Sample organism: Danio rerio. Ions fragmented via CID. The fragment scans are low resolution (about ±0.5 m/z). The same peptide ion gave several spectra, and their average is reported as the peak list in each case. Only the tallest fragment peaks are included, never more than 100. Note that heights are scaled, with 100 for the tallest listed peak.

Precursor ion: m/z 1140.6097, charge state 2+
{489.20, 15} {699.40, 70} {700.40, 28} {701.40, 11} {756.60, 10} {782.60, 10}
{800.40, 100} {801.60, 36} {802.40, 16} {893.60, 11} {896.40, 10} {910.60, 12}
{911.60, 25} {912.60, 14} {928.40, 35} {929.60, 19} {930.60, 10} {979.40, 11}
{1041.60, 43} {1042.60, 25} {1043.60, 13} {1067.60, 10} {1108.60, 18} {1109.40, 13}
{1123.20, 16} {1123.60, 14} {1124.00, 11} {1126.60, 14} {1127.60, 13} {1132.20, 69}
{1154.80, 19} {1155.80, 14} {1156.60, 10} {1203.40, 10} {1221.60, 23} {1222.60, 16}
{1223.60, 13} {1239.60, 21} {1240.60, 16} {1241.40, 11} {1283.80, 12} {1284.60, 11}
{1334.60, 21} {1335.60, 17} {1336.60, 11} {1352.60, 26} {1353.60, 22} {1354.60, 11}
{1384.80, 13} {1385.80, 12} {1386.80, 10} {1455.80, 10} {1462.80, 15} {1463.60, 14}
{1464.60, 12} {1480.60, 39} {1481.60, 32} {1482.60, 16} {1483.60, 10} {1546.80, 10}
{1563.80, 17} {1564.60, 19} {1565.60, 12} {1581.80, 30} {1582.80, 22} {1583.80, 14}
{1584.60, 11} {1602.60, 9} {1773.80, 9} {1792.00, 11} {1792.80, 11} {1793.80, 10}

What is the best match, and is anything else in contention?
GSLQYEFATEILQTPIQLTK - secure, 99%

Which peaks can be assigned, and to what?
489.20 y4 | 699.40 y6 | 800.40 y7 | 928.40 y8 | 1041.60 y9 | 1154.80 y10 | 1283.80 y11 | 1384.80 y12 | 1455.80 y13 | 896.40 b8 | 1126.60 b10 | 1239.60 b11 | 1352.60 b12 | 1480.60 b13 | 1581.80 b14 | 1792.00 b16 | 979.40 b9-H2O | 1108.60 b10-H2O | 1221.60 b11-H2O | 1334.60 b12-H2O | 1462.80 b13-H2O | 1563.80 b14-H2O | 1773.80 b16-H2O | 700.40 y6 isotope | 801.60 y7 isotope | 929.60 y8 isotope | 1042.60 y9 isotope | 1155.80 y10 isotope | 1222.60 b11-H2O isotope | 1240.60 b11 isotope | 1353.60 b12 isotope | 1385.80 y12 isotope | 1481.60 b13 isotope | 1582.80 b14 isotope | 1792.80 b16 isotope

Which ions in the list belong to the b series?
b8, b10, b11, b12, b13, b14 and b16.

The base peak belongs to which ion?
m/z 800.40 is due to y7, that is, the last 7 residues (TPIQLTK), charge 1+.